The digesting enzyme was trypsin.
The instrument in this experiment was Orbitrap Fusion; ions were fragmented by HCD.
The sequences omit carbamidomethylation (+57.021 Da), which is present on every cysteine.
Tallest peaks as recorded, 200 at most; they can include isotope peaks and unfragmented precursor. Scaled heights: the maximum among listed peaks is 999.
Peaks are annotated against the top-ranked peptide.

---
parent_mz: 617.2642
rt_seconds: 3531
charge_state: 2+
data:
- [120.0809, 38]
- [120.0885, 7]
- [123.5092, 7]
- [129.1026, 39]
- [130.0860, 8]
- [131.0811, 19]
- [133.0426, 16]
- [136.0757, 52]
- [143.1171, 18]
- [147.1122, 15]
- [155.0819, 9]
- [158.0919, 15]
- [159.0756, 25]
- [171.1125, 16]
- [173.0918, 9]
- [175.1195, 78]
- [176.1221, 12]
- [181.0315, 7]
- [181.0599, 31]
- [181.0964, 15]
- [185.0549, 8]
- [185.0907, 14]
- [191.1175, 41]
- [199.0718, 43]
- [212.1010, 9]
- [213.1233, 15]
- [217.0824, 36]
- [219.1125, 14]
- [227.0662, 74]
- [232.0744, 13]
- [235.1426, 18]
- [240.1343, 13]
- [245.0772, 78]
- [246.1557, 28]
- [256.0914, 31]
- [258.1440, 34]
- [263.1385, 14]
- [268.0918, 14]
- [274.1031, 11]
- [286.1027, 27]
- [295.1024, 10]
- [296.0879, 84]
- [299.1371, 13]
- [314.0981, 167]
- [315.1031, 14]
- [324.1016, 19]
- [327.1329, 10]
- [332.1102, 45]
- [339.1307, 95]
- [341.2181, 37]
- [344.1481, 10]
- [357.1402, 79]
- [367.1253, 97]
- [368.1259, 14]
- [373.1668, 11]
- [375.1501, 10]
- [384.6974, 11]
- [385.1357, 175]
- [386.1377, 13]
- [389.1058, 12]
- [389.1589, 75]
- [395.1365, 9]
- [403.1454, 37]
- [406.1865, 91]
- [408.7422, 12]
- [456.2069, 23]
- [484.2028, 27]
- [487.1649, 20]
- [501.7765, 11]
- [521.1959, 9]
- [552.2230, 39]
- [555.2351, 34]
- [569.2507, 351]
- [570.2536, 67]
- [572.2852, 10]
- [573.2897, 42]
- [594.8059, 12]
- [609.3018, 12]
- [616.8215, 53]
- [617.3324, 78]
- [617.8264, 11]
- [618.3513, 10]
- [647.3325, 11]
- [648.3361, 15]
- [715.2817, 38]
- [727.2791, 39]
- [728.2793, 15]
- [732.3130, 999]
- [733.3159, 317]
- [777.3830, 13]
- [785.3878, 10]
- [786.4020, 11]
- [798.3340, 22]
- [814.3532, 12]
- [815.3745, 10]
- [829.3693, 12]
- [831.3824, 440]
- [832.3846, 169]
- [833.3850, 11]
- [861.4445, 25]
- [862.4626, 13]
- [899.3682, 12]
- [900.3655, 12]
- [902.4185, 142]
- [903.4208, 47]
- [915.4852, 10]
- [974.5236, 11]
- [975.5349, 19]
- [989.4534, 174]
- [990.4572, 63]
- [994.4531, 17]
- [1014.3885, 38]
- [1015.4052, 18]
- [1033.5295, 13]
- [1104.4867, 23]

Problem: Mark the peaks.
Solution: y1 +R 175.1195 | y2 +A 246.1557 | y3 +C 406.1865 | y4 +Y 569.2507 | y5 +Y 732.3130 | y6 +V 831.3824 | y7 +A 902.4185 | y8 +S 989.4534 | y9 +D 1104.4867 | b2 +ED 245.0772 | b3 +S 332.1102 | b4 +A 403.1454 | y1-NH3 158.0919 | y3-NH3 389.1589 | y4-NH3 552.2230 | y5-NH3 715.2817 | y6-NH3 814.3532 | b2-H2O 227.0662 | b3-H2O 314.0981 | b4-H2O 385.1357 | b5-H2O 484.2028 | a2 217.0824 | a4 375.1501 | internal SA-CO 131.0811 | internal AV-CO 143.1171 | internal SA 159.0756 | internal AV 171.1125 | internal CA 232.0744 | internal VY-CO 235.1426 | internal SAV-H2O 240.1343 | internal DSA-H2O 256.0914 | internal SAV 258.1440 | internal VY 263.1385 | internal DSA 274.1031 | internal YY-CO 299.1371 | internal YC 324.1016 | internal YY 327.1329 | internal YCA 395.1365 | internal YYC 487.1649 | C(cam) immonium 133.0426 | Y immonium 136.0757 | y1 isotope 176.1221 | b3-H2O isotope 315.1031 | b4-H2O isotope 386.1377 | y4 isotope 570.2536 | y5 isotope 733.3159 | y6 isotope 832.3846 | y6 2nd isotope 833.3850 | y7 isotope 903.4208 | y8 isotope 990.4572

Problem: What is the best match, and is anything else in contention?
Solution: EDSAVYYCAR (0.99)